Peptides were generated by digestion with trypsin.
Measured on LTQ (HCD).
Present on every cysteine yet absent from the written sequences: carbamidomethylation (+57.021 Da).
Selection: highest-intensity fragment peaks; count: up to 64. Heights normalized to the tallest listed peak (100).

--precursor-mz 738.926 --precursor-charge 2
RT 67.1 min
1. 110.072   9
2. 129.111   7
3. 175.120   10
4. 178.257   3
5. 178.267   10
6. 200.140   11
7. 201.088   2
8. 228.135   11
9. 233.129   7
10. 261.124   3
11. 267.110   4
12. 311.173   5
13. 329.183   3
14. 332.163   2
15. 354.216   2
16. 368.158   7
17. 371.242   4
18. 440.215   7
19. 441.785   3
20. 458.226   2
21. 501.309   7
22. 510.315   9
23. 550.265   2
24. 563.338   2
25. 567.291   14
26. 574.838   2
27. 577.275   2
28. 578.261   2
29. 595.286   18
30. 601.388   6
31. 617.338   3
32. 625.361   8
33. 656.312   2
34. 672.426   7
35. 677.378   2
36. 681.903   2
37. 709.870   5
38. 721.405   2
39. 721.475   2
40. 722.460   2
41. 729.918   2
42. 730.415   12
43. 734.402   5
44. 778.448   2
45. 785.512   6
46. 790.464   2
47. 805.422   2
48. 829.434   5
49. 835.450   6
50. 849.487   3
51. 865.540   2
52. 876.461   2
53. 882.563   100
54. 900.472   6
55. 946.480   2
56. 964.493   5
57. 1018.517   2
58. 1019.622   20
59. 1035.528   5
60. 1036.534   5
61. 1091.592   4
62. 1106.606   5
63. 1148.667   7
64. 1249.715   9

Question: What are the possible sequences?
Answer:
#1 LNTEHPLLERVR, 90%

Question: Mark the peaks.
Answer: 882.563 -> y7, 1019.622 -> y8, 595.286 -> b5, 567.291 -> a5, 730.415 -> parent-NH3^2, 228.135 -> b2, 200.140 -> a2, 175.120 -> y1, 510.315 -> y8^2, 110.072 -> immonium H, 1249.715 -> y10, 625.361 -> y10^2, 440.215 -> b4-H2O, 1148.667 -> y9, 672.426 -> y5, 368.158 -> TEH internal, 501.309 -> y8-H2O^2, 785.512 -> y6, 311.173 -> b3-H2O, 267.110 -> EH internal, 329.183 -> b3, 441.785 -> y7^2, 578.261 -> b5-NH3, 458.226 -> b4, 729.918 -> parent-H2O^2, 574.838 -> y9^2, 865.540 -> y7-NH3, 805.422 -> b7, 577.275 -> b5-H2O

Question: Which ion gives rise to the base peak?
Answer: The signal at m/z 882.563 corresponds to y7, namely the last 7 residues (PLLERVR), charge 1+.